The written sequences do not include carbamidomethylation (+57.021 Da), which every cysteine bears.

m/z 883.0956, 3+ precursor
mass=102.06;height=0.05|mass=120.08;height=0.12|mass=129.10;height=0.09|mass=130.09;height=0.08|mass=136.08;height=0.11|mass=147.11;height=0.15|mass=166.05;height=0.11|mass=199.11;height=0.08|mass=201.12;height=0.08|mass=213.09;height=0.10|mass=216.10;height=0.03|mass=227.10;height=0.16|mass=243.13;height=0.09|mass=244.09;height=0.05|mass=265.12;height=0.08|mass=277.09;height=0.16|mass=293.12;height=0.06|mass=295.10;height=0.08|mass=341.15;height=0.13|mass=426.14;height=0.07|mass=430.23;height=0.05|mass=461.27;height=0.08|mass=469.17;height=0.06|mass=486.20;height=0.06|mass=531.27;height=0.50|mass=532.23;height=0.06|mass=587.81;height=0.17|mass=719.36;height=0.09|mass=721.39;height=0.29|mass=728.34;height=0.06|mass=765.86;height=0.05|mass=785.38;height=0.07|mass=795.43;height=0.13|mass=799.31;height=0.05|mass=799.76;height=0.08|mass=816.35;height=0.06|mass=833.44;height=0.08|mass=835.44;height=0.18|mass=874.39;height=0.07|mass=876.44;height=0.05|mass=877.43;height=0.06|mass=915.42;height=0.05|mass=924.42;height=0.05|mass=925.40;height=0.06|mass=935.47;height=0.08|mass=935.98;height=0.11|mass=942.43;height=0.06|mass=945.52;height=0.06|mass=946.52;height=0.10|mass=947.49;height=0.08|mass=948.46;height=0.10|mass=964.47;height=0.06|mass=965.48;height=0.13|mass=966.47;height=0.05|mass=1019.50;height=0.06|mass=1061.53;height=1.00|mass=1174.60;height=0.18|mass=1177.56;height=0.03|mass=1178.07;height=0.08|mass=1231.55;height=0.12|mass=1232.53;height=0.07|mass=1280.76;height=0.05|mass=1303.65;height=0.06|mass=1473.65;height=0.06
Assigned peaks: 147.11 [y1 +K], 461.27 [y4 +SQV], 721.39 [y6 +PY], 835.44 [y7 +N], 964.47 [y8 +E], 1061.53 [y9 +P], 531.27 [y9++], 1174.60 [y10 +L], 587.81 [y10++], 1303.65 [y11 +E], 486.20 [b5], 942.43 [b11], 1473.65 [b16], 129.10 [y1-H2O], 130.09 [y1-NH3], 965.48 [y18-NH3++], 469.17 [b5-NH3], 924.42 [b11-H2O], 925.40 [b11-NH3], 199.11 [internal PE-CO], 201.12 [internal LS], 216.10 [internal SQ], 227.10 [internal PE], 243.13 [internal LE], 244.09 [internal DQ], 341.15 [internal PEN], 102.06 [immonium E], 136.08 [immonium Y]
Leading candidate: GANDQGASGALSSDLELPENPYSQVK (fairly confident)
Molecular formula: C111H175N31O44
Calculated mass: 2646.2409 Da
Cleavages seen: 10 of 25
Organism: Homo sapiens
Order not fixed by the main ion series: G1-Q5, G6-L11, S12-L15, P21-Y22, S23-V25

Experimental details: Species sampled: Homo sapiens. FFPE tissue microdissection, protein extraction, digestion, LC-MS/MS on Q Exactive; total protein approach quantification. Sample details: material: colorectal tissue, microdissected cells (FFPE); clinical group: adenoma. The digestion used trypsin. The peptide ions were fragmented by HCD.